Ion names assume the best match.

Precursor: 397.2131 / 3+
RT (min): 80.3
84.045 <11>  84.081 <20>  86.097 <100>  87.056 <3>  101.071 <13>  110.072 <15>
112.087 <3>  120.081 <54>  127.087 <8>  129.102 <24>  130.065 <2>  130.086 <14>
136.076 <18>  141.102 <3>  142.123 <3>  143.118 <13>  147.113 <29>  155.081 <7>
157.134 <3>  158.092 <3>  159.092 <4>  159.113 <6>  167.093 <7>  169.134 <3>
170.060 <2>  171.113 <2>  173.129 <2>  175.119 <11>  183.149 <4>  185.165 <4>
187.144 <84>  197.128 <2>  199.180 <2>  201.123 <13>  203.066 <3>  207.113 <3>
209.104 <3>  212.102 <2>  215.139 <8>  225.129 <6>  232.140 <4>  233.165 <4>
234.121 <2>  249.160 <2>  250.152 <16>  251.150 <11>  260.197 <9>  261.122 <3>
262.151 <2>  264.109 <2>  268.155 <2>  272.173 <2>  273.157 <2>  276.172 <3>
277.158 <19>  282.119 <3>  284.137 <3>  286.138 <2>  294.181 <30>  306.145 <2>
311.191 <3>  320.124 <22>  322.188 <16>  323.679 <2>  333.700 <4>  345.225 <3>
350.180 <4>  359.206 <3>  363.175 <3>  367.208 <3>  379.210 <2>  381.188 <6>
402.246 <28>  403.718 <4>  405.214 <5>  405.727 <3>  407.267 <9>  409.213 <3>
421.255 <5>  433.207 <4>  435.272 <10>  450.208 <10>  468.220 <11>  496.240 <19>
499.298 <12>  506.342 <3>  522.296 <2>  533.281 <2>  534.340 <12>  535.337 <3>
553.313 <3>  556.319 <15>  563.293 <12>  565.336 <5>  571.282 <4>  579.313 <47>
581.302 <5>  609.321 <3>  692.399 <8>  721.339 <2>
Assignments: y1 +K 147.113, y2 +F 294.181, y4 +SD 496.240, y5 +I 609.321, b3 +(cam)-SVH 381.188, b4 +S 468.220, b5 +L 581.302, y1-H2O 129.102, y1-NH3 130.086, y2-H2O 276.172, y2-NH3 277.158, b3-H2O 363.175, b4-H2O 450.208, b5-H2O 563.293, a5 553.313, imm(K-NH3) 84.081, imm(L/I) 86.097, imm(H) 110.072, imm(F) 120.081
Match: (cam)-SVHSLISDFK
Estimated confidence: toss-up, 40%
Lower-ranked matches: SVH(cam)SLISDFK, long shot, 30%; something else, long shot, 30%
Same sequence; the site is what is uncertain.

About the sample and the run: The sample comes from Mus musculus. The sample: genotype: wild type. The protease here was trypsin. Mass spectrometer: Q Exactive Plus. Fragmentation method: HCD.